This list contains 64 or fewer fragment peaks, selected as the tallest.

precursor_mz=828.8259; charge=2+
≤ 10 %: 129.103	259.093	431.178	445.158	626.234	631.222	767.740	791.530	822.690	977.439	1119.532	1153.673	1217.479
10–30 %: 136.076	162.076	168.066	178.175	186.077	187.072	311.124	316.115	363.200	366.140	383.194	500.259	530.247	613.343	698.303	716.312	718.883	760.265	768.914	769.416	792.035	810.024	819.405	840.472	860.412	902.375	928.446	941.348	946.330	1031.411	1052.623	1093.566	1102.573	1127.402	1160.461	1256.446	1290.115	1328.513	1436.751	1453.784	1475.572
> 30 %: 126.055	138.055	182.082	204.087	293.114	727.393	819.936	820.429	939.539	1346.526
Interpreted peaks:
y1: 182.082
y2: 311.124
y5: 626.234
y10: 1127.402
y11: 1256.446
b5: 530.247
b7: 716.312
b9: 902.375
b10: 1031.411
b11: 1160.461
b12: 1217.479
b13: 1346.526
b14: 1475.572
y2-H2O: 293.114
b4-H2O: 383.194
b7-H2O: 698.303
b13-H2O: 1328.513
int EGE: 316.115
int DSVE: 431.178
int EGEE: 445.158
imm Y: 136.076
Assignment: VDSVEGEGEEEGEEY - 0.99
PTMs: none
Monoisotopic mass: 1655.6322 Da
Error: +3.0 ppm
Intensity explained: 32%
Cleavages seen: 9 of 14

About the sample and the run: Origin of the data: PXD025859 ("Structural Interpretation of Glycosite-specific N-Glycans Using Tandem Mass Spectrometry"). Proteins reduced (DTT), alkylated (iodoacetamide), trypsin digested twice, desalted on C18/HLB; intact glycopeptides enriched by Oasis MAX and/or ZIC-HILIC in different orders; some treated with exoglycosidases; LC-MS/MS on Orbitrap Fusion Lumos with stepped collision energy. Recorded for this sample: organism: Mus musculus; material: brain; treatment: sialidase. The protease used was trypsin. Mass spectrometer: Orbitrap Fusion Lumos. Fragmentation method: HCD.